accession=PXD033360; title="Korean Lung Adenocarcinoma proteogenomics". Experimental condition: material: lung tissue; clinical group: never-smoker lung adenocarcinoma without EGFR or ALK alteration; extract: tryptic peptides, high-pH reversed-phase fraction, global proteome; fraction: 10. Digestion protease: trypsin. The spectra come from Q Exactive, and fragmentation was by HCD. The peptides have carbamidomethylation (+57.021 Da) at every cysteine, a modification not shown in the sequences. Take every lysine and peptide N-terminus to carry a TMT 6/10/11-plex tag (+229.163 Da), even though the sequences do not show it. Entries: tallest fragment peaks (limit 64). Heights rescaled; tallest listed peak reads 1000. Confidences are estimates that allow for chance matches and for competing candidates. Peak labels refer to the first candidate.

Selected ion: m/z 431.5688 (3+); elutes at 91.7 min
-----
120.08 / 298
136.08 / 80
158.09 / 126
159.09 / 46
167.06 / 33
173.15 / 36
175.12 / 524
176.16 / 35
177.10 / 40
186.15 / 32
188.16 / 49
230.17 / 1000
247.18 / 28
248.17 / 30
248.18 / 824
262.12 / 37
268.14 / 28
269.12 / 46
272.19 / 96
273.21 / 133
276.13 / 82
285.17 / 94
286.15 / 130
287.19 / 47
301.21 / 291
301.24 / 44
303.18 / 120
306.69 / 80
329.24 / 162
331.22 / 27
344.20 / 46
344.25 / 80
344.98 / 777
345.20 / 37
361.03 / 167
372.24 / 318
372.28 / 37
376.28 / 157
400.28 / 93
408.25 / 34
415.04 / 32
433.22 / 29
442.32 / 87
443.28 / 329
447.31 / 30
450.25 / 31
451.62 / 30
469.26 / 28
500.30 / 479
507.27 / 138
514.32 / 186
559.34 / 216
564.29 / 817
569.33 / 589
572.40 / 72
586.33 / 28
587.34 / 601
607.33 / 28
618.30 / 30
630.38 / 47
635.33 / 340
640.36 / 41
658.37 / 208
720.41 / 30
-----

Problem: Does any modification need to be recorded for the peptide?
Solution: The answer is no.

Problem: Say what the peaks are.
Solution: immonium F = 120.08; y1-NH3 = 158.09; y1 = 175.12; tag ion = 230.17; internal-GGF = 262.12; a1 = 273.21; internal-FQ = 276.13; y2-H2O = 285.17; y2-NH3 = 286.15; b1 = 301.21; y2 = 303.18; a2 = 344.25; b2 = 372.24; y3-NH3 = 433.22; b3 = 443.28; y3 = 450.25; b4 = 500.30; y4 = 507.27; a5 = 559.34; y5 = 564.29; b5-H2O = 569.33; b5 = 587.34; y6-NH3 = 618.30; a6 = 630.38; y6 = 635.33; b6-H2O = 640.36; b6 = 658.37

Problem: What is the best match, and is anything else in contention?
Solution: AAAGSAAGGFQR
Confidence: 99%

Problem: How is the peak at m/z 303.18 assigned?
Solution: It is y2 at m/z 303.18: the last 2 residues (QR), charge 1+.